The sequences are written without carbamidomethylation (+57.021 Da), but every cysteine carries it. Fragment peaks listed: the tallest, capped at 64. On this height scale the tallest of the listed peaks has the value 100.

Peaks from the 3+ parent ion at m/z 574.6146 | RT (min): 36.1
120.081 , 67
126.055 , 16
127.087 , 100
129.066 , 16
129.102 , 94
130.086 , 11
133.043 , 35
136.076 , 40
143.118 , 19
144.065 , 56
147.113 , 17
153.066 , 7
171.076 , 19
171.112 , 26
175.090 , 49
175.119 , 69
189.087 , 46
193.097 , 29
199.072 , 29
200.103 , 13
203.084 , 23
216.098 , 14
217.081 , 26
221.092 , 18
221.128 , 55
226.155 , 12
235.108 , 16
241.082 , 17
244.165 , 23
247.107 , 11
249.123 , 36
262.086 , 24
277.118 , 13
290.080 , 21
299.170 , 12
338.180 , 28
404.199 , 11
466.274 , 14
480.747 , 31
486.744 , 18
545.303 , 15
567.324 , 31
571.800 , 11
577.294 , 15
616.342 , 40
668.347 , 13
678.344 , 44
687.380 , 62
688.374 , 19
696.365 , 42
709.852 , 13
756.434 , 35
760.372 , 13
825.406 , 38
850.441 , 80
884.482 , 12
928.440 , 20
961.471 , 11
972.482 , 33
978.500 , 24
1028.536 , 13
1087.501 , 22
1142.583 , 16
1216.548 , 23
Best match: AMTFENGSQGGERLPK
Confidence: 99%
Also possible: none in contention
Modifications: none | Molecular formula: C72H116N22O25S | Theoretical neutral mass: 1720.8203 Da | Intensity explained: 23% | Bonds covered: 8 of 15 | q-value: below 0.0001 | Protein's organism: Dreissena polymorpha | Measured neutral mass: 1720.822 Da
Ion assignments: 129.102 -> y1-18 | 120.081 -> immonium F | 175.090 -> a2 | 756.434 -> y7 | 244.165 -> y2 | 203.084 -> b2 | 147.113 -> y1 | 1142.583 -> y11 | 1028.536 -> y10 | 760.372 -> y14^2 | 709.852 -> y13^2 | 884.482 -> y8 | 226.155 -> y2-18 | 130.086 -> y1-17 | 571.800 -> y11^2
Probably mixed in: DTCEEDFEETKYR (3+), giving 175.119 -> y1 | 217.081 -> b2 | 338.180 -> y2 | 466.274 -> y3 | 567.324 -> y4 | 696.365 -> y5 | 825.406 -> y6 | 1087.501 -> y8 | 1216.548 -> y9

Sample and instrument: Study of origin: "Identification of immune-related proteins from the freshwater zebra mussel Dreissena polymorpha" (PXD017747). Organism: Dreissena polymorpha. The peptides come from proteins digested with trypsin. The instrument in this experiment was Q Exactive HF.